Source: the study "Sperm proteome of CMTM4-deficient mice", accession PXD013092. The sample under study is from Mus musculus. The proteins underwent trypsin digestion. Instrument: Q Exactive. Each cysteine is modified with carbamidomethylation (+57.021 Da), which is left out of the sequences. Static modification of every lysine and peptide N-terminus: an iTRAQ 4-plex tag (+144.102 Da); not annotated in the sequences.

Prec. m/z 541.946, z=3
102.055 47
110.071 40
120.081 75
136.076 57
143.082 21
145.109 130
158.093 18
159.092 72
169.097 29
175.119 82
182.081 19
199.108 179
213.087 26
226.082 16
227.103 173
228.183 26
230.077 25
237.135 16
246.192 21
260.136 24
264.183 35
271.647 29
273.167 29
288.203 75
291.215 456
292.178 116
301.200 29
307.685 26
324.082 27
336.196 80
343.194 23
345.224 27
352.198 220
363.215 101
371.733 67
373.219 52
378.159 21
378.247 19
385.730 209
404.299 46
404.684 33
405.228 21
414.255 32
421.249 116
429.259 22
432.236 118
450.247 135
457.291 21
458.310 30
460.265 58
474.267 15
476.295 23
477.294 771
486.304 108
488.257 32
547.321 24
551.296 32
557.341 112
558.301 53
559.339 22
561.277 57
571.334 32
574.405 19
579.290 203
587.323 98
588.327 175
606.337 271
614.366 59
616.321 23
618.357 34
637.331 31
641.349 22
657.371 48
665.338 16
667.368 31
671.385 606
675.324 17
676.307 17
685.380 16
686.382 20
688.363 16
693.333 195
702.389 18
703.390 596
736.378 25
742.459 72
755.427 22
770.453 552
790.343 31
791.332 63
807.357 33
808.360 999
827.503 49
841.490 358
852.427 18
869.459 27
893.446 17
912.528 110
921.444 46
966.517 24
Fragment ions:
y1 +K: 291.215
y2 +W: 477.294
y3 +E: 606.337
y4 +P: 703.390
y4 2+: 352.198
b1 +F: 292.178
b2 +A: 363.215
b3 +S: 450.247
b4 +E: 579.290
b5 +N: 693.333
b6 +D: 808.360
b7 +L: 921.444
y2-NH3: 460.265
y3-H2O: 588.327
y4-H2O: 685.380
y4-H2O 2+: 343.194
b3-H2O: 432.236
b4-H2O: 561.277
b5-H2O: 675.324
b5-NH3: 676.307
b6-H2O: 790.343
b6-NH3: 791.332
a1: 264.183
a4: 551.296
a5: 665.338
a7: 893.446
internal PE-CO: 199.108
internal PE: 227.103
internal ND: 230.077
immonium E: 102.055
immonium F: 120.081
immonium W: 159.092
intact tag: 145.109
Best match: FASENDLPEWK, 0.99
Modified residues: only the fixed ones
Chemical formula: C69[13C]6H110N16[15N]2O22
Backbone bonds with an ion: 10 of 10